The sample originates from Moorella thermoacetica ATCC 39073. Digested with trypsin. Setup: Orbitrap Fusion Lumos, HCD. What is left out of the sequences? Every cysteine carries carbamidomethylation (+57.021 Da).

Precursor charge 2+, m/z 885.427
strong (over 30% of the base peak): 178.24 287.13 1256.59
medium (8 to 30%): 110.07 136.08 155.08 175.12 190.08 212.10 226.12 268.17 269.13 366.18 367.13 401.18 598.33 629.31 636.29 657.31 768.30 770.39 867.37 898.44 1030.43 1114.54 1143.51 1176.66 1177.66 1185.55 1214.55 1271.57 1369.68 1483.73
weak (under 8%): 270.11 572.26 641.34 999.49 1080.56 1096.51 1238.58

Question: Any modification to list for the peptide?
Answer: No modifications to list.

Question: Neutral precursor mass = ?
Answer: That works out to 1768.839 Da: (m/z − 1.00728) × 2.

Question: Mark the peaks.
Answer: 190.08: y2 +GN, 287.13: y3 +P, 401.18: y4 +N, 657.31: b5, 770.39: b6 +L, 898.44: b7 +Q, 999.49: b8 +T, 1114.54: b9 +D, 1185.55: b10 +A, 1256.59: b11 +A, 1369.68: b12 +I, 1483.73: b13 +N, 269.13: y3-H2O, 270.11: y3-NH3, 1096.51: b9-H2O, 1238.58: b11-H2O, 629.31: a5, 155.08: int PG, 212.10: int NP, 110.07: Imm-H, 136.08: Imm-Y

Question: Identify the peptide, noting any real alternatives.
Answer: HYENLLQTDAAINPGN (very high)

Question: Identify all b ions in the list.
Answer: b5, b6, b7, b8, b9, b10, b11, b12 and b13.

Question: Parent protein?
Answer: Peptidase S1 and S6, chymotrypsin/Hap (Moth_0736, Q2RKI5), residues 223 to 238; the same sequence is also encoded elsewhere (other genes: 2).

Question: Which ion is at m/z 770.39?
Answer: m/z 770.39: b6, the first 6 residues (HYENLL), charge 1+.